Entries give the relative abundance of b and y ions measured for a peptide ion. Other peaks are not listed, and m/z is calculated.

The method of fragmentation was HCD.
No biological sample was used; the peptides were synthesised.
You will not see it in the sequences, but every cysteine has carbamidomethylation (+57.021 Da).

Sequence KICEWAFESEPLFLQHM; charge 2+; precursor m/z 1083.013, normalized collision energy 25
• 287.1172 [93] (y2)
• 415.1758 [29] (y3)
• 528.2599 [51] (y4)
• 531.2595 [20] (b4)
• 675.3283 [31] (y5)
• 717.3389 [33] (b5)
• 788.3760 [45] (b6)
• 885.4651 [96] (y7)
• 935.4444 [29] (b7)
• 1008.4879 [100] (b16^2+)
• 1064.4869 [86] (b8)
• 1101.5398 [40] (y9)
• 1230.5823 [37] (y10)
• 1280.5616 [39] (b10)
• 1377.6508 [31] (y11)

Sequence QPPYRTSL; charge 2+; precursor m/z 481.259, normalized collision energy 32
• 132.1019 [5] (y1)
• 219.1339 [3] (y2)
• 226.1186 [1] (b2)
• 320.1816 [1] (y3)
• 368.7030 [13] (y6^2+)
• 372.1954 [1] (b6^2+)
• 415.7114 [11] (b7^2+)
• 417.2294 [7] (y7^2+)
• 476.2827 [8] (y4)
• 639.3461 [14] (y5)
• 736.3988 [100] (y6)
• 830.4155 [1] (b7)
• 833.4516 [1] (y7)

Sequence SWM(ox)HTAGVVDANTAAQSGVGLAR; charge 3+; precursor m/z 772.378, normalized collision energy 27
• 175.1190 [11] (y1)
• 246.1561 [16] (y2)
• 416.2616 [32] (y4)
• 443.6974 [5] (b8^2+)
• 515.3300 [10] (y5)
• 550.7451 [17] (b10^2+)
• 572.3515 [40] (y6)
• 586.2637 [13] (b11^2+)
• 643.2852 [11] (b12^2+)
• 659.2606 [3] (b5)
• 659.3835 [68] (y7)
• 693.8090 [37] (b13^2+)
• 729.3275 [6] (b14^2+)
• 787.4421 [54] (y8)
• 858.4792 [100] (y9)
• 886.3876 [32] (b8)
• 929.5163 [53] (y10)
• 985.4560 [23] (b9)
• 1030.5640 [45] (y11)
• 1100.4829 [18] (b10)
• 1144.6069 [6] (y12)
• 1171.5200 [11] (b11)
• 1215.6440 [5] (y13)
• 1285.5630 [14] (b12)

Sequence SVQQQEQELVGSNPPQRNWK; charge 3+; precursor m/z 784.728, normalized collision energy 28
• 147.1128 [10] (y1)
• 187.1077 [38] (b2)
• 315.1663 [29] (b3)
• 463.2538 [10] (y7^2+)
• 592.3020 [49] (y10^2+)
• 641.8362 [35] (y11^2+)
• 698.3782 [12] (y12^2+)
• 762.8995 [100] (y13^2+)
• 826.9288 [58] (y14^2+)
• 891.4501 [73] (y15^2+)
• 925.5002 [17] (y7)
• 955.4794 [68] (y16^2+)
• 1019.5087 [91] (y17^2+)
• 1083.5380 [44] (y18^2+)
• 1183.5967 [13] (y10)

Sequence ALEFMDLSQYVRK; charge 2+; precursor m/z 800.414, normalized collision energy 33
• 147.1128 [12] (y1)
• 185.1284 [100] (b2)
• 303.2139 [27] (y2)
• 314.1711 [72] (b3)
• 402.2823 [12] (y3)
• 447.2638 [8] (y7^2+)
• 461.2395 [19] (b4)
• 504.7773 [8] (y8^2+)
• 565.3456 [24] (y4)
• 570.2975 [17] (y9^2+)
• 592.2800 [5] (b5)
• 643.8317 [37] (y10^2+)
• 693.4042 [25] (y5)
• 707.3069 [12] (b6)
• 708.3530 [45] (y11^2+)
• 764.8951 [13] (y12^2+)
• 780.4363 [80] (y6)
• 820.3909 [2] (b7)
• 893.5203 [65] (y7)
• 907.4230 [2] (b8)
• 1008.5472 [95] (y8)
• 1139.5878 [84] (y9)
• 1286.6561 [60] (y10)
• 1415.6987 [36] (y11)

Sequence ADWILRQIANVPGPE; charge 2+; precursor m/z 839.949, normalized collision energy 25
• 148.0604 [1] (y1)
• 245.1132 [19] (y2)
• 302.1347 [4] (y3)
• 373.1506 [1] (b3)
• 399.1874 [100] (y4)
• 486.2347 [1] (b4)
• 498.2558 [7] (y5)
• 498.7849 [1] (b8^2+)
• 534.3035 [1] (b9^2+)
• 591.3250 [3] (b10^2+)
• 599.3188 [1] (b5)
• 612.2988 [1] (y6)
• 640.8591 [3] (b11^2+)
• 683.3359 [2] (y7)
• 689.3855 [1] (b12^2+)
• 717.8962 [1] (b13^2+)
• 755.4199 [1] (b6)
• 883.4785 [1] (b7)
• 924.4785 [1] (y9)
• 996.5625 [5] (b8)
• 1067.5996 [4] (b9)
• 1080.5796 [1] (y10)
• 1181.6426 [6] (b10)
• 1193.6637 [1] (y11)
• 1280.7109 [51] (b11)
• 1306.7478 [1] (y12)
• 1434.7852 [3] (b13)

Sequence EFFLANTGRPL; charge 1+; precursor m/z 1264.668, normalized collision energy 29
• 229.1547 [13] (y2)
• 424.1867 [20] (b3)
• 442.2773 [9] (y4)
• 537.2708 [11] (b4)
• 543.3250 [9] (y5)
• 608.3079 [12] (b5)
• 728.4050 [14] (y7)
• 823.3985 [10] (b7)
• 1036.5210 [100] (b9)
• 1133.5739 [10] (b10)
• 1135.6259 [48] (y10)